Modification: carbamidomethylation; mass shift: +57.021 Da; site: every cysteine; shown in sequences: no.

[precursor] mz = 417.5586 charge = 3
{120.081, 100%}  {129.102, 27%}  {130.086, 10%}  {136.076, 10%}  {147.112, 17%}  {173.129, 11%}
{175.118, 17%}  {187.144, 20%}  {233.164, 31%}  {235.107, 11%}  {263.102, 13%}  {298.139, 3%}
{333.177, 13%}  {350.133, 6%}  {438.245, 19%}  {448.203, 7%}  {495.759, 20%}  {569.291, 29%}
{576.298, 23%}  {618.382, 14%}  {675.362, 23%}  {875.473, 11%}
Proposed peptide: LFDSLVKDGEK
Posterior probability: 0.99
Modified residues: none | Molecular formula: C56H91N13O19 | Mass error: -1.2 ppm | Intensity explained: 83% | Bonds covered: 8 of 10 | From protein: Polyhydroxyalkanoate granule-associated protein GA2 (PP_5007, Q88D21) | Precursor neutral mass: 1249.654 Da
What each peak is: y1 (147.112), y3 (333.177), y4 (448.203), y8 (875.473), y8^2 (438.245), y9^2 (495.759), y10^2 (569.291), b5 (576.298), b6 (675.362), y1-H2O (129.102), y1-NH3 (130.086), a2 (233.164), internal FD-CO (235.107), internal FD (263.102), internal FDS (350.133), Imm-F (120.081)

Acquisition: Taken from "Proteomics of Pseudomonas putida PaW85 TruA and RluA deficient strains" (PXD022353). Sample from Pseudomonas putida KT2440. The peptides result from digestion with trypsin. Data acquired on LTQ Orbitrap XL.